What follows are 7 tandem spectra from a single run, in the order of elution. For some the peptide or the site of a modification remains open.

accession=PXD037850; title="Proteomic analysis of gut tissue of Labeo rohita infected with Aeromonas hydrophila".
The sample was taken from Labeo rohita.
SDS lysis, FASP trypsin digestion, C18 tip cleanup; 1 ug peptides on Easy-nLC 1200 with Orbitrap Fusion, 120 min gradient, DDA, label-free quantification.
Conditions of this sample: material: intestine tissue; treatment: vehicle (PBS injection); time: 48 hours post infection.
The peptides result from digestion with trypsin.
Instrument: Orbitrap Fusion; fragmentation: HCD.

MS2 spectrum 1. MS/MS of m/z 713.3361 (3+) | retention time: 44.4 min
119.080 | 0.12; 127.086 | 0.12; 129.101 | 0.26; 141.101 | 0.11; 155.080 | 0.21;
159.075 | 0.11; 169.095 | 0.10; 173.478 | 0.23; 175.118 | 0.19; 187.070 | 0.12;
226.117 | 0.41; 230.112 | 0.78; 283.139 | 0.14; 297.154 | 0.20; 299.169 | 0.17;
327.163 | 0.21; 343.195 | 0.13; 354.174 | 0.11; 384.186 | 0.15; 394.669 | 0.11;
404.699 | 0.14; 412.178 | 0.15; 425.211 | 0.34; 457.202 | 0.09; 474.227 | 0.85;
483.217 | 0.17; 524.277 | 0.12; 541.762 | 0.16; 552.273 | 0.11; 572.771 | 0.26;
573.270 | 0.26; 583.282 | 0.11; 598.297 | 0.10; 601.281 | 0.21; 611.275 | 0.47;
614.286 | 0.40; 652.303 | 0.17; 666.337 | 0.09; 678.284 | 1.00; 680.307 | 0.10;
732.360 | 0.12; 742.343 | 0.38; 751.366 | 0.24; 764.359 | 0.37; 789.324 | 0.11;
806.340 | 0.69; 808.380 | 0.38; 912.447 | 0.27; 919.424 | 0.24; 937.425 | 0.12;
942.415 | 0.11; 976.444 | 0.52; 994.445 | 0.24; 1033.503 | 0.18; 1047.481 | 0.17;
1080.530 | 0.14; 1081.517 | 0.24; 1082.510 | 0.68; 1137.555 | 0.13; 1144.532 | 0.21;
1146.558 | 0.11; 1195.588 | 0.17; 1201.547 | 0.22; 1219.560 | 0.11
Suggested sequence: GEPGAAGAP(+15.99)GGVGPAGLQGM(+15.99)P(+15.99)GER
Probability: 70%
Peaks accounted for: 175.12 y1, 474.23 y4, 678.28 y6, 806.34 y7, 919.42 y8, 976.44 y9, 1047.48 y10, 1144.53 y11, 572.77 y11^2+, 1201.55 y12, 601.28 y12^2+, 764.36 y16^2+, 187.07 b2, 412.18 b5, 483.22 b6, 611.28 b8, 937.43 b12, 994.45 b13, 1219.56 b16, 457.20 y4-17, 614.29 y6-64, 742.34 y7-64, 394.67 y7-18^2+, 912.45 y9-64, 1080.53 y11-64, 1137.56 y12-64, 732.36 y16-64^2+, 159.08 a2, 384.19 a5, 583.28 a8, 127.09 PG-28 internal, 141.10 PA-28 internal, 155.08 PG internal, 169.10 PA internal, 226.12 PGA internal, 283.14 GPAG internal, 297.15 PGAA internal, 299.17 GLQ internal, 327.16 P(+15.99)GGV internal, 354.17 PGAAG internal, 425.21 PGAAGA internal, 524.28 PAGLQG internal, 573.27 y11^2+ M+1

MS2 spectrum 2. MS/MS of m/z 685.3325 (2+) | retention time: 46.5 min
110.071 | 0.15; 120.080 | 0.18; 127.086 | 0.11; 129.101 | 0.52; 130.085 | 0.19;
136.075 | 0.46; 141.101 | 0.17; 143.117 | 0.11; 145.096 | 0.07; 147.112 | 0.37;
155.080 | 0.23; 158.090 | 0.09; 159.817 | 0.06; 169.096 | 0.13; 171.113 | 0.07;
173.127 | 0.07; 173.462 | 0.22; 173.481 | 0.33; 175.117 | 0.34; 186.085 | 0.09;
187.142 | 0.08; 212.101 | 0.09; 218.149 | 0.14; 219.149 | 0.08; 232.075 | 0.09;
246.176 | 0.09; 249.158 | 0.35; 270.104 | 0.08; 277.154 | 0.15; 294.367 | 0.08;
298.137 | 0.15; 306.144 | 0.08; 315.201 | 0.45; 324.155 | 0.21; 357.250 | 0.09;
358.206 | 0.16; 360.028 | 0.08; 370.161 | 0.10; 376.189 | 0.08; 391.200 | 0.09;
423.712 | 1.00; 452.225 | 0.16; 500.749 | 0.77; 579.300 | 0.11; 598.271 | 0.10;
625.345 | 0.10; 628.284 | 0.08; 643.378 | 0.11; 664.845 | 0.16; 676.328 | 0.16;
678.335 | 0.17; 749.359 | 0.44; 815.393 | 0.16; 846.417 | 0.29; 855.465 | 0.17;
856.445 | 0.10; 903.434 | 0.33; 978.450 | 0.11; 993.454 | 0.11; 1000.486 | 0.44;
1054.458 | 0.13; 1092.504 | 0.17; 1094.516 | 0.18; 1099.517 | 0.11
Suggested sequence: LYNYHFTDPAK picked at isotope +1
Probability: 99%
Peaks accounted for: 147.11 y1, 218.15 y2, 315.20 y3, 678.34 y6, 815.39 y7, 978.45 y8, 1092.50 y9, 628.28 y10^2+, 277.15 b2, 391.20 b3, 1054.46 b8, 129.10 y1-18, 130.09 y1-17, 249.16 a2, 676.33 parent-17^2+, 110.07 Imm-H, 120.08 Imm-F, 136.08 Imm-Y

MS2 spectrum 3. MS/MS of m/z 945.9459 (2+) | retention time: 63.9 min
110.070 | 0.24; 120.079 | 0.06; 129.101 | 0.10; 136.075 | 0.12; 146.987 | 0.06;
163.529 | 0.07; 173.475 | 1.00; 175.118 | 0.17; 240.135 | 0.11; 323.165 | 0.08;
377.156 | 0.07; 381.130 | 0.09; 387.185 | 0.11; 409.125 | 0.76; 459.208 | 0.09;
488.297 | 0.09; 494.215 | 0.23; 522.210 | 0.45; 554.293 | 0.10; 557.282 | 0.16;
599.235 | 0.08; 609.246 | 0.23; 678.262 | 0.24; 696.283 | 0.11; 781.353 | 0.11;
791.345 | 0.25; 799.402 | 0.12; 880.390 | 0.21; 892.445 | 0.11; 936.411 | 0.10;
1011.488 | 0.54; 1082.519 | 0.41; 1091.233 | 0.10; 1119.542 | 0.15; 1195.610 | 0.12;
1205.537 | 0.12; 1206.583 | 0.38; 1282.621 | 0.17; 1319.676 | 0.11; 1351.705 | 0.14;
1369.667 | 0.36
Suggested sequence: C(+57.02)Q(-17.03)HLSSIAPDLEC(+57.02)HLK
Probability: 75%
Peaks accounted for: 557.28 y4, 799.40 y6, 1011.49 y8, 1082.52 y9, 1195.61 y10, 1282.62 y11, 1369.67 y12, 409.13 b3, 522.21 b4, 609.25 b5, 696.28 b6, 880.39 b8, 1205.54 b11, 129.10 y1-18, 678.26 b6-18, 791.35 b7-18, 381.13 a3, 494.22 a4, 110.07 Imm-H

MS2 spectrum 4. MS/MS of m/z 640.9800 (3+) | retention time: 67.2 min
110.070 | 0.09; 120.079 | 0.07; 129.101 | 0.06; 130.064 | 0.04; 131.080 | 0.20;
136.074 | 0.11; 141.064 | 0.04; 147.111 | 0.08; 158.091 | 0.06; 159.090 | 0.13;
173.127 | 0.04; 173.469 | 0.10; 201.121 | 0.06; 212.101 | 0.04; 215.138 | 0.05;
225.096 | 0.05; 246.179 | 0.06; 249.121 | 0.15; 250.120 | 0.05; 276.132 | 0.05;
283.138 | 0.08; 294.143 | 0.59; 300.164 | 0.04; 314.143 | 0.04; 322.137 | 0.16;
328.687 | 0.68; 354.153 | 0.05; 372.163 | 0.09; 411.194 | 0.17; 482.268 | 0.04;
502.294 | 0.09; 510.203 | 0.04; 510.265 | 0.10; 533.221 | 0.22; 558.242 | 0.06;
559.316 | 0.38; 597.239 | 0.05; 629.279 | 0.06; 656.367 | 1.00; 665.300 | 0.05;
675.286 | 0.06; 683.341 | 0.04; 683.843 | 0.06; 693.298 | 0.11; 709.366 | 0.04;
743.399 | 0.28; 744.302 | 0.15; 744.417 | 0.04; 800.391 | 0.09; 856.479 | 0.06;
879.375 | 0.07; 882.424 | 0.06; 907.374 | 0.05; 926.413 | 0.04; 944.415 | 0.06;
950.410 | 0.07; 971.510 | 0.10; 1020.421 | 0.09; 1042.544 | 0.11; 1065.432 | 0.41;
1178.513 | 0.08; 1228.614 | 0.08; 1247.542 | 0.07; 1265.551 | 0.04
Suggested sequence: (+57.02)-TYFSHWADLSPGGAQVK
Probability: 40%
Peaks accounted for: 147.11 y1, 246.18 y2, 502.29 y5, 559.32 y6, 656.37 y7, 328.69 y7^2+, 743.40 y8, 856.48 y9, 971.51 y10, 1042.54 y11, 1228.61 y12, 683.34 y13^2+, 800.39 y15^2+, 322.14 b2, 693.30 b5, 879.38 b6, 950.41 b7, 1065.43 b8, 533.22 b8^2+, 1178.51 b9, 1265.55 b10, 129.10 y1-18, 675.29 b5-18, 1247.54 b10-18, 131.08 a1, 294.14 a2, 665.30 a5, 173.13 LS-28 internal, 201.12 LS internal, 212.10 PGG internal, 225.10 SH internal, 283.14 PGGA internal, 314.14 GGAQ internal, 354.15 FSH-18 internal, 372.16 FSH internal, 411.19 PGGAQ internal, 510.20 HWAD internal, 510.27 PGGAQV internal, 558.24 FSHW internal, 110.07 Imm-H, 120.08 Imm-F, 136.07 Imm-Y, 159.09 Imm-W, 683.84 y13^2+ M+1

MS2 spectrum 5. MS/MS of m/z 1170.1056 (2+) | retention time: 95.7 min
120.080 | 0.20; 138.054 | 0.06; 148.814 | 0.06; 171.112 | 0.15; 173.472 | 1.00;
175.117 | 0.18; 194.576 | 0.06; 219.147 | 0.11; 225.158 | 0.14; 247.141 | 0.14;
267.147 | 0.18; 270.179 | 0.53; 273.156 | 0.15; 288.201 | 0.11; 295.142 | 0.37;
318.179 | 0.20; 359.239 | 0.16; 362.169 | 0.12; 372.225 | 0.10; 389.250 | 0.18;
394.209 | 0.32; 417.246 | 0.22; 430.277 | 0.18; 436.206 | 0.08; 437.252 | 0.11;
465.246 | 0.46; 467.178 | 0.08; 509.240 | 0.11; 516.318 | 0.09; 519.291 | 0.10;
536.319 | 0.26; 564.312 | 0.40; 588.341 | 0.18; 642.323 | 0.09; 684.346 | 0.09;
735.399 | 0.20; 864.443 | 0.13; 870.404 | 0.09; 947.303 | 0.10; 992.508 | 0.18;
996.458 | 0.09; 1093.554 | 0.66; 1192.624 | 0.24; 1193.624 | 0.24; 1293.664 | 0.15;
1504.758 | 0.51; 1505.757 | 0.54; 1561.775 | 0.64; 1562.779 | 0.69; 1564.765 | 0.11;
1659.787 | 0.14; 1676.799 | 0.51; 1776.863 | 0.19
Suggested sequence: VAVFFVN(+0.98)GPNTVTQEFSAAALR
Probability: 80%
Other possibilities: VAVFFVNGPN(+0.98)TVTQEFSAAALR - 20%
The peaks do not settle the modification site.
Peaks accounted for (best match): 175.12 y1, 288.20 y2, 359.24 y3, 430.28 y4, 588.34 y6, 735.40 y7, 864.44 y8, 992.51 y9, 1093.55 y10, 1192.62 y11, 1293.66 y12, 1504.76 y14, 1561.78 y15, 1676.80 y16, 171.11 b2, 270.18 b3, 417.25 b4, 564.31 b5, 1659.79 y16-17, 389.25 a4, 536.32 a5, 219.15 VF-28 internal, 247.14 VF internal, 267.15 FF-28 internal, 295.14 FF internal, 318.18 AVF internal, 362.17 FVN(+0.98) internal, 394.21 VFF internal, 465.25 AVFF internal, 120.08 Imm-F, 1193.62 y11 M+1, 1505.76 y14 M+1, 1562.78 y15 M+1

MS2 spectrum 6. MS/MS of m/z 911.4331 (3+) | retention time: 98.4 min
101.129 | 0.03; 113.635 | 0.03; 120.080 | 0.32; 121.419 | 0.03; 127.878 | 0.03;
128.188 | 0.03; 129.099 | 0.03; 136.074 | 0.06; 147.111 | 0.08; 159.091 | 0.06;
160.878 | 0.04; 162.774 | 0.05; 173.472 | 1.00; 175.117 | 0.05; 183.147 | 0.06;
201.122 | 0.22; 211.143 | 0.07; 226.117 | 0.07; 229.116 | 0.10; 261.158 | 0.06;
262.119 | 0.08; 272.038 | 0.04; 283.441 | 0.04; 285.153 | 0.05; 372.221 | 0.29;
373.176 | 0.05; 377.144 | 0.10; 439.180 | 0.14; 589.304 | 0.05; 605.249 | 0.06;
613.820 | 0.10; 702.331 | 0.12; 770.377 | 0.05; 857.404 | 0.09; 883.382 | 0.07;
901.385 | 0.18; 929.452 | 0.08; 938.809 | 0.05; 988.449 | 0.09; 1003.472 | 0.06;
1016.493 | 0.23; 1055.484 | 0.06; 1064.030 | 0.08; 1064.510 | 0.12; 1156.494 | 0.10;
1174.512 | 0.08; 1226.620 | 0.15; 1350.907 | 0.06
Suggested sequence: DIFNDPPEDIFSDPLSNINSEPQK picked at isotope +1
Probability: 90%
Peaks accounted for: 147.11 y1, 372.22 y3, 702.33 y6, 929.45 y8, 1016.49 y9, 1226.62 y11, 613.82 y11^2+, 229.12 b2, 605.25 b5, 1156.49 b10, 129.10 y1-18, 1055.48 y19-17^2+, 201.12 a2, 377.14 FND internal, 439.18 DPPE internal, 120.08 Imm-F

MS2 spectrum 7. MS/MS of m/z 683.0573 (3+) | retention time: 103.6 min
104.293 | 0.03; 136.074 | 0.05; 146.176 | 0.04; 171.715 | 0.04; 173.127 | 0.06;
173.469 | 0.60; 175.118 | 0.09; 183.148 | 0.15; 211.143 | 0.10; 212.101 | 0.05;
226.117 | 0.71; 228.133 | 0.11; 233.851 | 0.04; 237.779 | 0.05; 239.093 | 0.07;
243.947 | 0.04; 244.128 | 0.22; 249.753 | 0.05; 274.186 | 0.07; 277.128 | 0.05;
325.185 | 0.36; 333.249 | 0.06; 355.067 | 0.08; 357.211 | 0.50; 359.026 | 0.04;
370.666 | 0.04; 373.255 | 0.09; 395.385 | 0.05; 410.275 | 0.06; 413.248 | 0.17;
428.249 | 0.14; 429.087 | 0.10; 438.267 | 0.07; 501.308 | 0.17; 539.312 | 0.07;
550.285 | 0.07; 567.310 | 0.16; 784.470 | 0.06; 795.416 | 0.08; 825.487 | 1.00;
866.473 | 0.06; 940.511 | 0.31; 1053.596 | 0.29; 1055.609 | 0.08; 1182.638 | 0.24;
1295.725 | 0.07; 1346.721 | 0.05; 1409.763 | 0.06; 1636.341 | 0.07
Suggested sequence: (+43.01)-SLLAPLNLEIDPNIQVVR
Probability: 90%
Peaks accounted for: 175.12 y1, 274.19 y2, 373.26 y3, 501.31 y4, 825.49 y7, 413.25 y7^2+, 940.51 y8, 1053.60 y9, 1182.64 y10, 1295.73 y11, 1409.76 y12, 244.13 b2, 357.21 b3, 428.25 b4, 226.12 b2-18, 183.15 PL-28 internal, 211.14 PL internal, 212.10 PN internal, 228.13 LN internal, 325.19 PLN internal, 438.27 PLNL internal, 567.31 PLNLE internal